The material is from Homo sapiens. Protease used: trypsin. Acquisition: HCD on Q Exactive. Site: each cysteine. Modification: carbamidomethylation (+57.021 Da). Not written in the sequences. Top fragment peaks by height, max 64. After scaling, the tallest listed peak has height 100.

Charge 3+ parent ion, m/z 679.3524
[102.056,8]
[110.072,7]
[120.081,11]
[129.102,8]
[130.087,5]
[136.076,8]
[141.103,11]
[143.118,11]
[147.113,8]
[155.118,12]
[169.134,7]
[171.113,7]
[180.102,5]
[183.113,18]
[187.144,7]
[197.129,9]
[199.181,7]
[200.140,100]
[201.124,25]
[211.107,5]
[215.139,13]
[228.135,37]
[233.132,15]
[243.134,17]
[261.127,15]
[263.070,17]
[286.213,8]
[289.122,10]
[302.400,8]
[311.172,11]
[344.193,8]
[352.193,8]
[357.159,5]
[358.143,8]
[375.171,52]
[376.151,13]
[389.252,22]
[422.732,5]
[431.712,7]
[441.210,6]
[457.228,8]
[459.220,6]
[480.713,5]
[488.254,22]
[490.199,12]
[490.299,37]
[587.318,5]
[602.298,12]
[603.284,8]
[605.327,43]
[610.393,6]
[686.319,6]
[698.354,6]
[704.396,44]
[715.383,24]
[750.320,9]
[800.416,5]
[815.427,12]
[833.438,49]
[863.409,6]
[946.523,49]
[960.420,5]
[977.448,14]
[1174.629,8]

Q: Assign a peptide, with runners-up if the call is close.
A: NIM[Oxidation]INLM[Oxidation]DILEVDTK[GG]K
Match probability: 99%
Not ruled out: none found

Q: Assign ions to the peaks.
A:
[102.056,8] [imm E]
[110.072,7] [none]
[120.081,11] [none]
[129.102,8] [y1-H2O]
[130.087,5] [y1-NH3]
[136.076,8] [none]
[141.103,11] [none]
[143.118,11] [none]
[147.113,8] [y1]
[155.118,12] [none]
[169.134,7] [none]
[171.113,7] [none]
[180.102,5] [none]
[183.113,18] [none]
[187.144,7] [none]
[197.129,9] [none]
[199.181,7] [none]
[200.140,100] [a2]
[201.124,25] [none]
[211.107,5] [b2-NH3]
[215.139,13] [LE-CO internal]
[228.135,37] [b2]
[233.132,15] [IM[Oxidation]-CO internal]
[243.134,17] [LE internal]
[261.127,15] [IM[Oxidation] internal]
[263.070,17] [M[Oxidation]D internal]
[286.213,8] [none]
[289.122,10] [none]
[302.400,8] [none]
[311.172,11] [b3-CH4SO]
[344.193,8] [TK[GG] internal]
[352.193,8] [none]
[357.159,5] [b3-H2O]
[358.143,8] [b3-NH3]
[375.171,52] [b3]
[376.151,13] [none]
[389.252,22] [y2]
[422.732,5] [none]
[431.712,7] [none]
[441.210,6] [DTK[GG]-H2O internal]
[457.228,8] [LEVD internal]
[459.220,6] [DTK[GG] internal]
[480.713,5] [none]
[488.254,22] [b4]
[490.199,12] [NLM[Oxidation]D internal]
[490.299,37] [y3]
[587.318,5] [y4-H2O]
[602.298,12] [b5]
[603.284,8] [none]
[605.327,43] [y4]
[610.393,6] [none]
[686.319,6] [none]
[698.354,6] [b6-NH3]
[704.396,44] [y5]
[715.383,24] [b6]
[750.320,9] [none]
[800.416,5] [none]
[815.427,12] [y6-H2O]
[833.438,49] [y6]
[863.409,6] [none]
[946.523,49] [y7]
[960.420,5] [b8-NH3]
[977.448,14] [b8]
[1174.629,8] [y9]

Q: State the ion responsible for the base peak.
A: Assignment for m/z 200.140: a2, i.e. the first 2 residues (NI), charge 1+, minus CO.

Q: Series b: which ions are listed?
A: b2, b3, b4, b5, b6 and b8.